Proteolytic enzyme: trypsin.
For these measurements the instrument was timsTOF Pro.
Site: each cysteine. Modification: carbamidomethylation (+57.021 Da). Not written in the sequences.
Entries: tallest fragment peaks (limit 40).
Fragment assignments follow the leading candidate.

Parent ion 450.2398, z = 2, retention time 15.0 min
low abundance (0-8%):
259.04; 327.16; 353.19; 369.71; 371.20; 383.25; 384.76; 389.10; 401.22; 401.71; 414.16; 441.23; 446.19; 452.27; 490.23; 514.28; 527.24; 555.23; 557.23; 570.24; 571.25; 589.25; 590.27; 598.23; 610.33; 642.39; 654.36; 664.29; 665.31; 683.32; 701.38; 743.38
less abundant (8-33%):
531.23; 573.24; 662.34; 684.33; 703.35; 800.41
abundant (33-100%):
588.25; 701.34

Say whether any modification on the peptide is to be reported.
No, none to report.

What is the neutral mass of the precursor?
898.465 Da, found by subtracting 1.00728 from the m/z and multiplying the difference by 2.

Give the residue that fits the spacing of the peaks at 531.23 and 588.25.
Delta = 57.02; match: glycine (G) (residue mass 57.02).

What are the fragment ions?
371.20 is y3 +SHK; 531.23 is y4 +C; 588.25 is y5 +G; 701.34 is y6 +L; 800.41 is y7 +V; 353.19 is y3-H2O; 570.24 is y5-H2O; 683.32 is y6-H2O; 441.23 is prec-H2O^2

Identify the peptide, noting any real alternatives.
VVLGCSHK
P(correct): 99%

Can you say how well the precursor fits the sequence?
Calculated m/z: 450.2420; error: -4.9 ppm.

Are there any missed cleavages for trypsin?
No.

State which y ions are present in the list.
y3, y4, y5, y6 and y7.